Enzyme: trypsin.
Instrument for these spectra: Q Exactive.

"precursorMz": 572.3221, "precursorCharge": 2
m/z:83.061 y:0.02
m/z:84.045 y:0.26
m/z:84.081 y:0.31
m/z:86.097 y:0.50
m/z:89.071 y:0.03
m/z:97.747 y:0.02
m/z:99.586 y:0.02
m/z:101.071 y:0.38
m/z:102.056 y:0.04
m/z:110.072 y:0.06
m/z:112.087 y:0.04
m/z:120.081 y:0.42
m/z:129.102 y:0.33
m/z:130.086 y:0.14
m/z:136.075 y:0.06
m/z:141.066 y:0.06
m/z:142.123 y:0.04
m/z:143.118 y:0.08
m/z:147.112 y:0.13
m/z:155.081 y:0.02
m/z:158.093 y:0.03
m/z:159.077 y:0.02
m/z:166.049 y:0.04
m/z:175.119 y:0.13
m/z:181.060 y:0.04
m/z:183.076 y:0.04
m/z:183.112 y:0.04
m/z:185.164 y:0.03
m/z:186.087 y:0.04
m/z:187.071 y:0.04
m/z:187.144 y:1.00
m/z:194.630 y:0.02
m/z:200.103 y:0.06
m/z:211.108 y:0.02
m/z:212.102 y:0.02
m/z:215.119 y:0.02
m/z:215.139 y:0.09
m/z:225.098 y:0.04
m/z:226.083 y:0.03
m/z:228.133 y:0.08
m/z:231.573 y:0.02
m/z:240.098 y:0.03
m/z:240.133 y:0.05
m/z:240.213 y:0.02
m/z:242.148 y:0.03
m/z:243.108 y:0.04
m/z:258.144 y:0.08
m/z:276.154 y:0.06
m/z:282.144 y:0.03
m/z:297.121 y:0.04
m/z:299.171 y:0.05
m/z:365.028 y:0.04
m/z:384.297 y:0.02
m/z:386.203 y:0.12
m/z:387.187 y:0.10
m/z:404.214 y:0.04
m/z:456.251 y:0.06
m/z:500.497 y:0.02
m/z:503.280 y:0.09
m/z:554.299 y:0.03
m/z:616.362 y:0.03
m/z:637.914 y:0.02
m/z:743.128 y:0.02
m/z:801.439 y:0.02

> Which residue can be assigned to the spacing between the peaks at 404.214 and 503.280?
The peaks are 99.066 apart, matching valine (V) with residue mass 99.068.

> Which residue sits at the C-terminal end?
The residue is lysine (K).

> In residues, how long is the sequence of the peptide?
The peptide is 10 residues long.

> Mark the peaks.
147.112 y1, 276.154 y2, 404.214 y3, 503.280 y4, 616.362 y5, 801.439 y7, 215.139 b2, 129.102 y1-H2O, 130.086 y1-NH3, 258.144 y2-H2O, 386.203 y3-H2O, 387.187 y3-NH3, 456.251 y8-H2O^2, 187.144 a2, 158.093 internal-NA-CO, 186.087 internal-NA, 228.133 internal-VQ, 242.148 internal-LQ, 243.108 internal-QN, 299.171 internal-NAL, 84.045 immonium E-H2O, 84.081 immonium K-NH3, 86.097 immonium L/I, 101.071 immonium Q, 102.056 immonium E

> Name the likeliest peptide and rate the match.
TLQNALVQEK, almost certain